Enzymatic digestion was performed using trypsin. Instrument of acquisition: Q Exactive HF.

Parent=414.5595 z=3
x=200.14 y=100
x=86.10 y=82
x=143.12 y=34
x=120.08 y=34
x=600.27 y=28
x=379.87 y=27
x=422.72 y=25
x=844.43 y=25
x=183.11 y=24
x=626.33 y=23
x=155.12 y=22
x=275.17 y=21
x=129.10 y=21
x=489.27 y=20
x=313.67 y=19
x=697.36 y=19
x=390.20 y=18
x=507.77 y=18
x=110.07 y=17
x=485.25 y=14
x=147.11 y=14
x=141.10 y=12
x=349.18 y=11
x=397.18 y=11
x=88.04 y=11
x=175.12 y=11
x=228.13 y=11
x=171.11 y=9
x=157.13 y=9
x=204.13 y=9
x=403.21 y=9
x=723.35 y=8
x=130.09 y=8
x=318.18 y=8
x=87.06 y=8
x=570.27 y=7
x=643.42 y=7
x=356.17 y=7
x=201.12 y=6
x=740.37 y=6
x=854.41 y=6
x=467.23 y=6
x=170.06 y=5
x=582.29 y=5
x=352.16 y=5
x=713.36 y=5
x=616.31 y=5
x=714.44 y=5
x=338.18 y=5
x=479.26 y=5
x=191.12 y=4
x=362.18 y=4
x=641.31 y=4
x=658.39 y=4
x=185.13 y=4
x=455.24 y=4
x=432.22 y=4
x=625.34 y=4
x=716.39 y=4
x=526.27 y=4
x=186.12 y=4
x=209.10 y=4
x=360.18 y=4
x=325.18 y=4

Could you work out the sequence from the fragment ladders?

The precursor ion at m/z 414.5595 carries charge 3+, so its neutral mass is 1240.657 Da.

For the y series, read from the C-terminus and start from water plus a proton (19.018):
y1 147.11: +128.09 = K
y2 204.13: +57.02 = G
y3 275.17: +71.04 = A
y4 390.20: +115.03 = D
y5 489.27: +99.07 = V
y6 626.33: +137.06 = H
y7 697.36: +71.03 = A
y8 844.43: +147.07 = F
The gap from the last y ion to the whole peptide (MH+) is 397.23, which corresponds to a stretch that the mass alone does not identify

From these steps alone: {397.23}FAHVDAGK.

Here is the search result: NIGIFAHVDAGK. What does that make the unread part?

397.23 = NIGI (calculated 397.233)
The whole peptide comes to 1240.656 Da, against 1240.657 measured.

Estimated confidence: 0.99
Fragment matches:
147.11: y1
204.13: y2
275.17: y3
390.20: y4
489.27: y5
626.33: y6
313.67: y6 2+
697.36: y7
349.18: y7 2+
844.43: y8
422.72: y8 2+
479.26: y9 2+
507.77: y10 2+
228.13: b2
129.10: y1-H2O
130.09: y1-NH3
186.12: y2-H2O
87.06: a1
200.14: a2
143.12: int(IG-CO)
171.11: int(IG)
209.10: int(AH)
318.18: int(GIF)
352.16: int(HVD)
356.17: int(FAH)
455.24: int(FAHV)
86.10: Imm-L/I
88.04: Imm-D
110.07: Imm-H
120.08: Imm-F